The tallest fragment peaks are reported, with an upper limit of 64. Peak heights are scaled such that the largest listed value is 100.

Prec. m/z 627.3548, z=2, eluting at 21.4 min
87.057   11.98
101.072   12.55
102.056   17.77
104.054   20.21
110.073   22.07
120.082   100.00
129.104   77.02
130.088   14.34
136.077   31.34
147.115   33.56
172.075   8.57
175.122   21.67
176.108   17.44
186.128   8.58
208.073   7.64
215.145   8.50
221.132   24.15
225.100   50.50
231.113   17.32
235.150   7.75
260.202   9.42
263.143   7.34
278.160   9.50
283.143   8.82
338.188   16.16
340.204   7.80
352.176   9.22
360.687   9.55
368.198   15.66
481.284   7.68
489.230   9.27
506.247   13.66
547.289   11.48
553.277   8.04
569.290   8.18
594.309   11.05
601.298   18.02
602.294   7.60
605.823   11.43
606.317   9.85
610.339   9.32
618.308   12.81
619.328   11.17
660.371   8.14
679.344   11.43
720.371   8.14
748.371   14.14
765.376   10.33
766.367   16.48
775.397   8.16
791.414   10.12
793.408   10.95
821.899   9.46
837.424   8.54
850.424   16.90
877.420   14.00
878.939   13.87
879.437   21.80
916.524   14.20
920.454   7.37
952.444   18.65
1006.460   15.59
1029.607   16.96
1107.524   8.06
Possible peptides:
1) SHLTAQLNELK (70%)
2) none of these (30%)
Matched peaks: 87.057 = imm(N); 101.072 = imm(Q); 102.056 = imm(E); 110.073 = imm(H); 129.104 = y1-H2O; 130.088 = y1-NH3; 147.115 = y1; 225.100 = b2; 260.202 = y2; 338.188 = b3; 916.524 = y8; 1029.607 = y9

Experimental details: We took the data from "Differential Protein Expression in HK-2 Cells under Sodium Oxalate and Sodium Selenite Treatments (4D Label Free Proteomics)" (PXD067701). The sample derives from Homo sapiens. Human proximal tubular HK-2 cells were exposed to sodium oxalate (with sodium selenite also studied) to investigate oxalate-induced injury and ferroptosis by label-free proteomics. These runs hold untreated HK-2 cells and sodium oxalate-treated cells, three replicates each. The sample: strain: HK-2; material: cells; treatment: sodium oxalate. Proteolytic enzyme: trypsin. The peptide ions were fragmented by HCD; the mass spectrometer was Q Exactive.